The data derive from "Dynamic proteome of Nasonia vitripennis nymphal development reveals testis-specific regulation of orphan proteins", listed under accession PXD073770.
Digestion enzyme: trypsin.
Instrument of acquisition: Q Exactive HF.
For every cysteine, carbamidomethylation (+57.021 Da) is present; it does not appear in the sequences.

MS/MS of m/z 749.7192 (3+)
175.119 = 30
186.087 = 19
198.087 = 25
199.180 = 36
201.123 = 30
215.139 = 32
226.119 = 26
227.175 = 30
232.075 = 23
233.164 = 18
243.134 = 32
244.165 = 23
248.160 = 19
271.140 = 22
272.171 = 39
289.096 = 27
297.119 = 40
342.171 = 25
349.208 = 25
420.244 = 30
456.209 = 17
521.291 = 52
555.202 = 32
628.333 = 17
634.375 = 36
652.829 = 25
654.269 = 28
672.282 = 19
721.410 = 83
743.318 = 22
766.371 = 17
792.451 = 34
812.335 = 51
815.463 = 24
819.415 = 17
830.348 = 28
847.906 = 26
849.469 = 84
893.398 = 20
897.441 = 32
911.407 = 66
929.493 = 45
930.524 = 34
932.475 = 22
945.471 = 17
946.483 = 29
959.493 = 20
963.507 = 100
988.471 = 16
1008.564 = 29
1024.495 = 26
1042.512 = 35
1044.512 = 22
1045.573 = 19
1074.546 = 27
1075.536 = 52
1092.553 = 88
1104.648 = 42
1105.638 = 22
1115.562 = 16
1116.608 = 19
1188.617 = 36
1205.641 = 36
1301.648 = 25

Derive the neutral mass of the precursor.
That works out to 2246.136 Da: (m/z − 1.00728) × 3.

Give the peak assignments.
y2 (248.160) | y3 (349.208) | y4 (420.244) | y5 (521.291) | y6 (634.375) | y7 (721.410) | y8 (792.451) | y9 (849.469) | y10 (963.507) | y11 (1092.553) | y12 (1205.641) | b6 (672.282) | b7 (743.318) | b8 (830.348) | b10 (1042.512) | y10-17 (946.483) | y11-18 (1074.546) | y11-17 (1075.536) | y12-17 (1188.617) | b3-18 (297.119) | b5-18 (555.202) | b6-18 (654.269) | b8-18 (812.335) | b9-18 (911.407) | b10-18 (1024.495) | int GQ (186.087) | int LL-28 (199.180) | int SL (201.123) | int LT (215.139) | int LL (227.175) | int LE (243.134)

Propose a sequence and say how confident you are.
EGQEEVASVLLENGASLTATTK (confidence 0.99)